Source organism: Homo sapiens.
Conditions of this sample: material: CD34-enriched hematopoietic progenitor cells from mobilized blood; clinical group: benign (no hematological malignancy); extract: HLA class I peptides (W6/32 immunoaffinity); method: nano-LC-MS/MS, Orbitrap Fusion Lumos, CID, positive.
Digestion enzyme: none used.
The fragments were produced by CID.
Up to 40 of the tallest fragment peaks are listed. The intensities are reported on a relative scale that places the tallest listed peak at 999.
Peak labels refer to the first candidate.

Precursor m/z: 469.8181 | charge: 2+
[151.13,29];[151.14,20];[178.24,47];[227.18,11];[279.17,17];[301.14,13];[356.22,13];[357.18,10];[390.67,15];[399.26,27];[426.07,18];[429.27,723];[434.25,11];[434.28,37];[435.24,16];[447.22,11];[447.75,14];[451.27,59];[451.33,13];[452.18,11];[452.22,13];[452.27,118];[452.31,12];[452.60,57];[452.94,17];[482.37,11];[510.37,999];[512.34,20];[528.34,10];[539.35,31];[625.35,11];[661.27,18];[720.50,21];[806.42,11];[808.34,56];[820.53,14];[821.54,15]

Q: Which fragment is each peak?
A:
- 429.27: y4+
- 528.34: y5+ +V
- 227.18: b2+ +LL
- 510.37: b5+ +LAV
- 720.50: b7+ +PI
- 821.54: b8+ +T
- 482.37: a5+

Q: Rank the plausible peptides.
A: LLLAVPITV (firm, 98%)

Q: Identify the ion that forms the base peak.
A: The identity of the m/z 510.37 peak is b5+: the first 5 residues (LLLAV), charge 1+.

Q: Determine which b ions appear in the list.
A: b2, b5, b7 and b8.